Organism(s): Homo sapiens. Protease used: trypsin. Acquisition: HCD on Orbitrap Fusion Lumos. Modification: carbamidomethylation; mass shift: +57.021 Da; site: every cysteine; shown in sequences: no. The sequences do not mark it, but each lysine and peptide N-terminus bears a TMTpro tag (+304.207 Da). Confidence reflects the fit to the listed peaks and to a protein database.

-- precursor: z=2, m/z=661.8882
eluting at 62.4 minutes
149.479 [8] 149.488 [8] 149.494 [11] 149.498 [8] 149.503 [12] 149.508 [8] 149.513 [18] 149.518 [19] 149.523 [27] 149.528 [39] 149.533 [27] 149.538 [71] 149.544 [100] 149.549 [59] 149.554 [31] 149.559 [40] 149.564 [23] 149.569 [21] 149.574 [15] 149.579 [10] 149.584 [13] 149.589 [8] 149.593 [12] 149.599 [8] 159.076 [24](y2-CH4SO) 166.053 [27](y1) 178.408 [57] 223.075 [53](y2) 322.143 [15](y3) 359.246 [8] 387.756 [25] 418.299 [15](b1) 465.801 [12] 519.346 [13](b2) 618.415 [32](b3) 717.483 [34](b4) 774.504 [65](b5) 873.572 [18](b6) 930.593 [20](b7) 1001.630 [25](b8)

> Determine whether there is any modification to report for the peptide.
Yes, namely oxidation on M11.

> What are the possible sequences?
ITVVGVGAVGM(ox)
Confidence: very high
Next best: none close

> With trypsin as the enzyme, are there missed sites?
Missed cleavages: none.

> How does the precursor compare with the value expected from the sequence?
With a calculated m/z of 661.8873, the error comes to +1.4 ppm.

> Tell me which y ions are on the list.
y1, y2 and y3.